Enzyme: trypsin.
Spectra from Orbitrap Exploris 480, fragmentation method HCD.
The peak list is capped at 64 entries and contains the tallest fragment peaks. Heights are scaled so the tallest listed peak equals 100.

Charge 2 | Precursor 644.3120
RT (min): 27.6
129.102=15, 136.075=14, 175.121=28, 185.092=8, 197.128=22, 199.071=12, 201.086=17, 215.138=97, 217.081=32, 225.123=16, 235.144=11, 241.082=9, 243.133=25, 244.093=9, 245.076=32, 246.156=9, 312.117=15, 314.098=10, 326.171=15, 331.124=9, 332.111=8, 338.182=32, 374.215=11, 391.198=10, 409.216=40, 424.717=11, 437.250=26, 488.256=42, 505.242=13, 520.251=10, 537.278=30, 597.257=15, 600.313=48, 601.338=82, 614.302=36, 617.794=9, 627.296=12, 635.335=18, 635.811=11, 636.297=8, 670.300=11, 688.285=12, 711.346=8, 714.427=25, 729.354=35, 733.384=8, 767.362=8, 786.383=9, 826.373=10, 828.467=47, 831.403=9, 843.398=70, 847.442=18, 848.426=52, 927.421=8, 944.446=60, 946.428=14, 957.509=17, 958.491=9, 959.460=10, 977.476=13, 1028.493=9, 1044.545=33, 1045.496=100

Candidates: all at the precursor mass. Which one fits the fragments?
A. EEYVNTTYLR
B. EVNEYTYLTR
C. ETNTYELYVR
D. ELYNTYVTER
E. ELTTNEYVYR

ELTTNEYVYR, choice E.

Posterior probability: 99%
Peak annotations: 175.12 -> y1, 338.18 -> y2, 437.25 -> y3, 600.31 -> y4, 729.35 -> y5, 843.40 -> y6, 944.45 -> y7, 1045.50 -> y8, 243.13 -> b2, 711.35 -> y5-H2O, 826.37 -> y6-NH3, 927.42 -> y7-NH3, 225.12 -> b2-H2O, 326.17 -> b3-H2O, 670.30 -> b6-H2O, 215.14 -> a2, 244.09 -> internal-NE, 136.08 -> imm Y